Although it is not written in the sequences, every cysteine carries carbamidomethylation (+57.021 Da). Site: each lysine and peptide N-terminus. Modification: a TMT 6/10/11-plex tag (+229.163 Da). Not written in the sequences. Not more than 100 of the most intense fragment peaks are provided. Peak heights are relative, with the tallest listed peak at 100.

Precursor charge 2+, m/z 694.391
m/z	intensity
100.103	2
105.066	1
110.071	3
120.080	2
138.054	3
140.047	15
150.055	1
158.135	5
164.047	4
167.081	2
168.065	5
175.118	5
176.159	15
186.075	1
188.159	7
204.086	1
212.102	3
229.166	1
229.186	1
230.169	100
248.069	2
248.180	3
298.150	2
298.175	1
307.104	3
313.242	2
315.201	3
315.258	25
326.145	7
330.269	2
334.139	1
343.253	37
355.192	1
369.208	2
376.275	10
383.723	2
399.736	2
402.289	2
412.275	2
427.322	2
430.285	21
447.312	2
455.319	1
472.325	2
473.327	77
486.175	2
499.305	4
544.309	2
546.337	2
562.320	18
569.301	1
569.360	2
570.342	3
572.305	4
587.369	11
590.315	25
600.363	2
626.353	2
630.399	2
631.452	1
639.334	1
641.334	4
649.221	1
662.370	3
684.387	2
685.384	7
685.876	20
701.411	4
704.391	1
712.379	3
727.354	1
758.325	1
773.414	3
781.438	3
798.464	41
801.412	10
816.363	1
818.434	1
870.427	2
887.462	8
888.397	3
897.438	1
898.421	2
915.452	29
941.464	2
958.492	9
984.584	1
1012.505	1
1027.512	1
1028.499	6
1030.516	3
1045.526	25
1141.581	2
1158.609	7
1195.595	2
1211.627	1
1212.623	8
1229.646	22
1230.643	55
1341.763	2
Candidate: ISCPNNPK [confident, 99%]
Elemental formula: C54[13C]8H104N14[15N]2O17S
Monoisotopic mass: 1386.7695 Da
Share of listed intensity explained: 68%
Protein match: Actin-interacting protein 1 (NEMVEDRAFT_v1g164461, A7RZB4)
Species: Nematostella vectensis
Neutral mass: 1386.767 Da
Residues whose order the peaks leave open: none
Peak identities: 212.102 = PN internal | 230.169 = whole tag | 248.069 = SC internal | 315.258 = a1 | 326.145 = PNN internal | 343.253 = b1 | 376.275 = y1 | 399.736 = y5^2+ | 402.289 = a2 | 412.275 = b2-H2O | 430.285 = b2 | 455.319 = y2-H2O | 473.327 = y2 | 486.175 = CPNN internal | 562.320 = a3 | 569.360 = y3-H2O | 570.342 = y3-NH3 | 572.305 = b3-H2O | 587.369 = y3 | 590.315 = b3 | 684.387 = y4-NH3 | 685.384 = precursor-H2O^2+ | 685.876 = precursor-NH3^2+ | 701.411 = y4 | 773.414 = a5 | 781.438 = y5-NH3 | 798.464 = y5 | 801.412 = b5 | 887.462 = a6 | 897.438 = b6-H2O | 898.421 = b6-NH3 | 915.452 = b6 | 941.464 = y6-NH3 | 958.492 = y6 | 1012.505 = b7 | 1027.512 = y7-H2O | 1028.499 = y7-NH3 | 1045.526 = y7

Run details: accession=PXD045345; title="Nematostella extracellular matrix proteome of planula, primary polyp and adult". In terms of species, the sample is from Nematostella vectensis. Sample conditions: material: decellularized mesoglea (extracellular matrix). The enzyme used for digestion was trypsin. Mass spectrometer used: Q Exactive.